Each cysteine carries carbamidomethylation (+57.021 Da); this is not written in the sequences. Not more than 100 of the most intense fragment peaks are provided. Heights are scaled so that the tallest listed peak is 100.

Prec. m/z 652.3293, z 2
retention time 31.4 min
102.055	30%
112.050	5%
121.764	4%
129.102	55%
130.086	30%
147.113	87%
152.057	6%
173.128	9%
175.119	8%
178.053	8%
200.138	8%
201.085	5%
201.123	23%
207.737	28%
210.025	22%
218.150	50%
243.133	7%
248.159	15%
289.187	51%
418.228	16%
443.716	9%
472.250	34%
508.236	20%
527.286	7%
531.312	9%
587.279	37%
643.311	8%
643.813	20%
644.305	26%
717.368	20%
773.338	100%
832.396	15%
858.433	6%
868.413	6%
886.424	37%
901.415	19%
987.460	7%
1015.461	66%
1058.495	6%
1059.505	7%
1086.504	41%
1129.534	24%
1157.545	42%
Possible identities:
* RVTDDGEIEAAK (99%)
Mods: none | Theoretical neutral mass: 1302.6416 Da | Intensity explained: 85% | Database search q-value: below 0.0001 | Observed mass: 1302.644 Da
Annotation: 102.055 is imm E, 129.102 is y1-H2O, 130.086 is y1-NH3, 147.113 is y1, 200.138 is y2-H2O, 201.085 is internal-EA, 201.123 is y2-NH3, 218.150 is y2, 243.133 is internal-EI, 289.187 is y3, 418.228 is y4, 443.716 is b8++, 472.250 is b4, 508.236 is b9++, 531.312 is y5, 587.279 is b5, 643.813 is prec-NH3++, 644.305 is b6, 717.368 is y7, 773.338 is b7, 832.396 is y8, 858.433 is a8, 868.413 is b8-H2O, 886.424 is b8, 1015.461 is b9, 1086.504 is b10, 1129.534 is y11-H2O, 1157.545 is b11

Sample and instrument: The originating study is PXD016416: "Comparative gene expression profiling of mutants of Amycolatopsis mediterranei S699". The analysed material came from Amycolatopsis mediterranei S699. Sample conditions: material: cells. The protease here was trypsin. Acquisition instrument: Q Exactive.